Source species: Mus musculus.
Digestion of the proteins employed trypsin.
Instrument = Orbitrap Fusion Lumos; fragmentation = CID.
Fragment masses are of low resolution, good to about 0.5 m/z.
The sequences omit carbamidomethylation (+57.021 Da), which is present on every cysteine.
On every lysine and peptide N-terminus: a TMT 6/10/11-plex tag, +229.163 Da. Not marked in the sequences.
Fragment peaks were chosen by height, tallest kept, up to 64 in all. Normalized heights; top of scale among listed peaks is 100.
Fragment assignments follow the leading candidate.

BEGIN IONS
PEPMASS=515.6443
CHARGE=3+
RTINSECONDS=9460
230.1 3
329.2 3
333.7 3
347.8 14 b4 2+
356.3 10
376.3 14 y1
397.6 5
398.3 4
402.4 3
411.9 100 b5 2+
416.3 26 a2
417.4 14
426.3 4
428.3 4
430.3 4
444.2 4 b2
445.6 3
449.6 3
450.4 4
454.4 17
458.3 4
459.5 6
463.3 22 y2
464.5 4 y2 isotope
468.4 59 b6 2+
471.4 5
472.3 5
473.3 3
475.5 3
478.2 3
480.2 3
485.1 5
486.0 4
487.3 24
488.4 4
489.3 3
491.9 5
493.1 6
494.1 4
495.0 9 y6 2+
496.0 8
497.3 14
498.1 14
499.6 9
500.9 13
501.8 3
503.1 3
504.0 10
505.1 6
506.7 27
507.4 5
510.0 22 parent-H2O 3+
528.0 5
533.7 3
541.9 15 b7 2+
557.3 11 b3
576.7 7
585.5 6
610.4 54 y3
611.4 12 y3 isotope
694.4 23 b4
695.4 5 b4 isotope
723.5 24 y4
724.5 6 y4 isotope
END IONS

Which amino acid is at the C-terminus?
Residue: lysine (K).

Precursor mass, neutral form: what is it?
Evaluating 3 × (m/z − 1.00728) gives 1543.911 Da.

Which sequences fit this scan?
{"DVLHQIFSK": "confident"}

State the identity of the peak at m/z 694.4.
The identity of the m/z 694.4 peak is b4: the first 4 residues (DVLH), charge 1+.

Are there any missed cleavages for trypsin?
No, none.